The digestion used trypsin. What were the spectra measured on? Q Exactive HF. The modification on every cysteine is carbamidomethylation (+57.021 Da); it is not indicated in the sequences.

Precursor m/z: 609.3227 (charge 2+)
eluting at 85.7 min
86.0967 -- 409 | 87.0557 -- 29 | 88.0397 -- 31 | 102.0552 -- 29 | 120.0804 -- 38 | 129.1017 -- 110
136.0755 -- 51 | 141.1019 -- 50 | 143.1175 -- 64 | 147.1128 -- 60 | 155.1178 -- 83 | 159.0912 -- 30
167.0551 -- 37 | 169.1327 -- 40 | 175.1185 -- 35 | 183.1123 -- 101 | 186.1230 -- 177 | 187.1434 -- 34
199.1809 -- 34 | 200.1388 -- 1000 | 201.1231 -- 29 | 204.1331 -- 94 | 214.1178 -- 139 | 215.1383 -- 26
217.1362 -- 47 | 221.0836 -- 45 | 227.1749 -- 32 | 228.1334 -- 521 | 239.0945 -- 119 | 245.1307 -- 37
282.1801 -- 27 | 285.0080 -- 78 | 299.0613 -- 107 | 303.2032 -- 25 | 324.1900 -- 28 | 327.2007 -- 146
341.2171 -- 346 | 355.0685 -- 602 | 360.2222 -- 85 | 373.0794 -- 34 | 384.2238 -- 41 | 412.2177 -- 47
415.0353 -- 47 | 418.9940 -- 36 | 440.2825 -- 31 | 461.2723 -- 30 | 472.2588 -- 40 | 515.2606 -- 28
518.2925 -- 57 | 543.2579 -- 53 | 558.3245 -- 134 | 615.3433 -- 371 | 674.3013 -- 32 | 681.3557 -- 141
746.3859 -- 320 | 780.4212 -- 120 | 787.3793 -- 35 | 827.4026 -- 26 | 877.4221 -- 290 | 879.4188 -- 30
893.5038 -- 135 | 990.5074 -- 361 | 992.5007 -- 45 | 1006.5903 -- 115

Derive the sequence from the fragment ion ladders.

Precursor at m/z 609.3227 and 2+, hence neutral mass 1216.631 Da.

y ions: C-terminus first, starting mass water plus a proton (19.018):
y1 147.1128: +128.0950 = K
y2 204.1331: +57.0203 = G
y3 303.2032: +99.0701 = V
y4 360.2222: +57.0190 = G
y5 461.2723: +101.0501 = T
y6 558.3245: +97.0522 = P
y7 615.3433: +57.0188 = G
y8 746.3859: +131.0426 = M
y9 877.4221: +131.0362 = M
y10 990.5074: +113.0853 = L/I
From the end of the y ladder to the whole peptide (MH+): 227.13 = tentatively A + R, or L/I + N, or Q + V, order unknown

The b series goes from the N-terminus, and its starting value is a proton (1.007):
b2 228.1334: +227.1261 = tentatively A + R, or L/I + N, or Q + V, order unknown
b3 341.2171: +113.0837 = L/I
b4 472.2588: +131.0417 = M

Putting the steps together: (227.1261 Da)LMMGPTGVGK. This is not a full sequence. L = Leu or Ile.

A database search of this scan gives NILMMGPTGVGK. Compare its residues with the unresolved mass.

The gap of 227.1261 is NI, calculated 227.127.
Total: 1216.631 Da calculated, 1216.631 Da from the precursor.

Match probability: 0.99
Matched peaks: 147.1128 -> y1; 204.1331 -> y2; 303.2032 -> y3; 360.2222 -> y4; 461.2723 -> y5; 558.3245 -> y6; 615.3433 -> y7; 746.3859 -> y8; 877.4221 -> y9; 990.5074 -> y10; 228.1334 -> b2; 341.2171 -> b3; 472.2588 -> b4; 129.1017 -> y1-H2O; 186.1230 -> y2-H2O; 324.1900 -> b3-NH3; 87.0557 -> a1; 200.1388 -> a2; 199.1809 -> internal IL-CO; 214.1178 -> internal GVG; 217.1362 -> internal LM-CO; 227.1749 -> internal IL; 245.1307 -> internal LM; 412.2177 -> internal PTGVG; 86.0967 -> immonium L/I